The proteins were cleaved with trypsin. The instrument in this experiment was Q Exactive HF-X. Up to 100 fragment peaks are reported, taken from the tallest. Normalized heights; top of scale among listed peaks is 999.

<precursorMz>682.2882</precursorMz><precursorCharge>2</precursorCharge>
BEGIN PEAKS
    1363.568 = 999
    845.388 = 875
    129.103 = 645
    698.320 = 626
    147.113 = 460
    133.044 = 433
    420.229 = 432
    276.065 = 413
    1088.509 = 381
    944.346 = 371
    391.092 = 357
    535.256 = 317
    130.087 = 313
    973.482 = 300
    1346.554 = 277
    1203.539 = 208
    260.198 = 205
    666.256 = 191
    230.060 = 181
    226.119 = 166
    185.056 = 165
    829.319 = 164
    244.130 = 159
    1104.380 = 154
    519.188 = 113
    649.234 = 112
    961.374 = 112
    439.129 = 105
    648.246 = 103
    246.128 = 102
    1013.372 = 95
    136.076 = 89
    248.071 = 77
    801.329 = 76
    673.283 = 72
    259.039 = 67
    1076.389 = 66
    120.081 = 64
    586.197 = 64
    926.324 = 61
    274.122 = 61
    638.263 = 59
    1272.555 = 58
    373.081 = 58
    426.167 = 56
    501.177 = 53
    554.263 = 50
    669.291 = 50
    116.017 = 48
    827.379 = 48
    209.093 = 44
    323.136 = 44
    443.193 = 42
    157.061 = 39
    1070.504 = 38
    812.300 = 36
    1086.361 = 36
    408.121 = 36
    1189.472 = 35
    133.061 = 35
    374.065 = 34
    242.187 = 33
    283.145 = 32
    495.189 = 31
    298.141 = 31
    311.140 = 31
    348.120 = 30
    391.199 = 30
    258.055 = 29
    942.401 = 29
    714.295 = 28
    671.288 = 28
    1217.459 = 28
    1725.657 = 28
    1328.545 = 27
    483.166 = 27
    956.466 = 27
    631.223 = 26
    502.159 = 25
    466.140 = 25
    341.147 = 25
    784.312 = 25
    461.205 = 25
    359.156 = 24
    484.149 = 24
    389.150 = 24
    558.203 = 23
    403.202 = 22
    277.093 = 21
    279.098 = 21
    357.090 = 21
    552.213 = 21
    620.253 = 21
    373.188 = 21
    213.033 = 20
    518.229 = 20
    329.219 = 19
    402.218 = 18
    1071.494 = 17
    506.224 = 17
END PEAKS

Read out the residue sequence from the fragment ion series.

The precursor, m/z 682.2882 with charge state 2+, has neutral mass 1362.562 Da.

y series | from C-terminus | start H2O + H+ (19.018):
y1 147.113: +128.095 = K
y2 260.198: +113.085 = L/I
y3 420.229: +160.031 = C(+57.02)
y4 535.256: +115.027 = D
y5 698.320: +163.064 = Y
y6 845.388: +147.068 = F
y7 973.482: +128.094 = K
y8 1088.509: +115.027 = D
y9 1203.539: +115.030 = D
Whole peptide (MH+) minus the last y ion: 160.03 = C(+57.02)

We read the b series from the N-terminus, starting from a proton (1.007):
b2 276.065: +275.058 = a gap that could be C(+57.02) + D
b3 391.092: +115.027 = D
b4 519.188: +128.096 = K
b5 666.256: +147.068 = F
b6 829.319: +163.063 = Y
b7 944.346: +115.027 = D
b8 1104.380: +160.034 = C(+57.02)
b9 1217.459: +113.079 = L/I
Delta mass, final b ion to full peptide (MH+ minus water): 128.10 = K

We match the spectrum to C(cam)DDKFYDC(cam)LK, calculated mass 1362.558 Da. Telling L from I takes more than these masses.

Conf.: 99%
Assigned peaks: imm F (120.081), y1-H2O (129.103), y1-NH3 (130.087), a1 (133.044), imm Y (136.076), y1 (147.113), y2-H2O (242.187), internal DK (244.130), internal C(cam)L-CO (246.128), a2 (248.071), b2-H2O (258.055), y2 (260.198), internal C(cam)L (274.122), b2 (276.065), internal YD (279.098), internal FY-CO (283.145), internal FY (311.140), y5-NH3++ (341.147), internal DDK (359.156), b3-H2O (373.081), internal DC(cam)L (389.150), b3 (391.092), internal DKF (391.199), y3-H2O (402.218), y3-NH3 (403.202), y3 (420.229), internal FYD (426.167), internal YDC(cam) (439.129), b4-H2O (501.177), b4-NH3 (502.159), internal DDKF (506.224), y4-NH3 (518.229), b4 (519.188), y4 (535.256), internal YDC(cam)L (552.213), internal DKFY (554.263), internal FYDC(cam) (586.197), a5 (638.263), b5-H2O (648.246), b5-NH3 (649.234), b5 (666.256), precursor-H2O++ (673.283), y5 (698.320), a6 (801.329), b6-NH3 (812.300), y6-H2O (827.379), b6 (829.319), y6 (845.388), b7 (944.346), y7 (973.482), y8-H2O (1070.504), y8-NH3 (1071.494), a8 (1076.389), b8-H2O (1086.361), y8 (1088.509), b8 (1104.380), a9 (1189.472), y9 (1203.539), b9 (1217.459), precursor (1363.568)